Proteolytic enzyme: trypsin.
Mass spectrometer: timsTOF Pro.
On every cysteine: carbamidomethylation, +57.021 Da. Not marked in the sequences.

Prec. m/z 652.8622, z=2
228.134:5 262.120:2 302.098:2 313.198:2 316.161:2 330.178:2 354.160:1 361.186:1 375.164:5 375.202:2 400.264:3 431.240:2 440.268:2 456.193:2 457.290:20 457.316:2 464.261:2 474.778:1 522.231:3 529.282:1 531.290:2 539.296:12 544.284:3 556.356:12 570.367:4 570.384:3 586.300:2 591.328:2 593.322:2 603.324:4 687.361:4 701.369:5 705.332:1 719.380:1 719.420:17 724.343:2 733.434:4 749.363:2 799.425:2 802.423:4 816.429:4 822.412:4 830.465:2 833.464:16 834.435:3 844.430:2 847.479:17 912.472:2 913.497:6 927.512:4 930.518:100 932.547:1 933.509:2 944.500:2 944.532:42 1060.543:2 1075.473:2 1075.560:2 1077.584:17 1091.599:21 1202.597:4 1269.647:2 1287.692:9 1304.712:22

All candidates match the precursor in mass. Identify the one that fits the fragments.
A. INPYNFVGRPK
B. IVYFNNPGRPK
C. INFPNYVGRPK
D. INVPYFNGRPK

Best fit: C
Matched fragment ions of the b and y series: 8 for A, 3 for B, 12 for C and 6 for D.

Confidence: 99%
Fragment matches: 228.134 [b2] | 262.120 [int NF] | 313.198 [int VGR] | 375.164 [int PNY] | 375.202 [b3] | 400.264 [y3] | 440.268 [y4-NH3] | 457.290 [y4] | 539.296 [y9^2] | 556.356 [y5] | 586.300 [b5] | 687.361 [int PNYVGR] | 719.420 [y6] | 749.363 [b6] | 816.429 [y7-NH3] | 833.464 [y7] | 913.497 [y8-NH3] | 930.518 [y8] | 1077.584 [y9] | 1304.712 [precursor]